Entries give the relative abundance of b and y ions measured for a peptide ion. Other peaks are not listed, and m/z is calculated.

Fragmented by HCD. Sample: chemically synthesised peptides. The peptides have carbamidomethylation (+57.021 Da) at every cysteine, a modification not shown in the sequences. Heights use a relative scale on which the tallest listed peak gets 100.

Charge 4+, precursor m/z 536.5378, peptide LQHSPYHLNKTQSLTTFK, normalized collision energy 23
```
147.113: 3 y1
242.150: 21 b2
379.209: 5 b3
432.212: 6 b7²⁺
466.241: 1 b4
473.265: 5 y12³⁺
488.754: 2 b8²⁺
496.277: 2 y4
559.970: 2 y14³⁺
584.322: 5 y10²⁺
588.981: 16 y15³⁺
609.823: 1 b10²⁺
617.323: 1 b16³⁺
634.667: 100 y16³⁺
640.864: 9 y11²⁺
660.346: 2 b11²⁺
677.353: 3 y17³⁺
696.393: 2 y6
709.394: 2 y12²⁺
726.357: 2 b6
839.452: 3 y14²⁺
882.968: 1 y15²⁺
```

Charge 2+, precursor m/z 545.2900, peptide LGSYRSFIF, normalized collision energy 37
```
166.086: 65 y1
171.113: 17 b2
258.145: 2 b3
279.170: 8 y2
426.239: 2 y3
577.309: 9 b5
664.341: 22 b6
669.372: 7 y5
811.410: 100 b7
832.435: 9 y6
919.467: 36 y7
924.494: 25 b8
976.489: 83 y8
```

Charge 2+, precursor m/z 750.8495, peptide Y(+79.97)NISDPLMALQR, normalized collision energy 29
```
175.119: 7 y1
303.178: 7 y2
358.080: 62 b2
414.742: 1 y7²⁺
416.262: 10 y3
471.164: 29 b3
487.299: 18 y4
558.196: 6 b4
618.339: 14 y5
673.223: 3 b5
731.423: 3 y6
828.476: 100 y7
883.360: 3 b7
943.503: 28 y8
1014.400: 2 b8
1030.535: 75 y9
1085.437: 2 b9
1143.619: 15 y10
```

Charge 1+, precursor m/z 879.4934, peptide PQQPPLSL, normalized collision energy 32
```
219.134: 1 y2
226.119: 13 b2
354.177: 15 b3
429.271: 10 y4
451.230: 5 b4
526.324: 100 y5
654.382: 2 y6
661.367: 4 b6
748.399: 4 b7
```

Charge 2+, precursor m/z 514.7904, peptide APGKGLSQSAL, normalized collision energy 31
```
132.102: 61 y1
169.097: 23 b2
203.139: 60 y2
226.119: 5 b3
290.171: 16 y3
354.214: 10 b4
370.208: 16 b8²⁺
411.235: 3 b5
413.725: 54 b9²⁺
418.230: 10 y4
449.243: 21 b10²⁺
479.272: 100 y10²⁺
505.262: 9 y5
524.319: 28 b6
611.351: 21 b7
618.346: 2 y6
739.410: 32 b8
826.442: 44 b9
860.484: 27 y9
897.479: 35 b10
957.536: 7 y10
```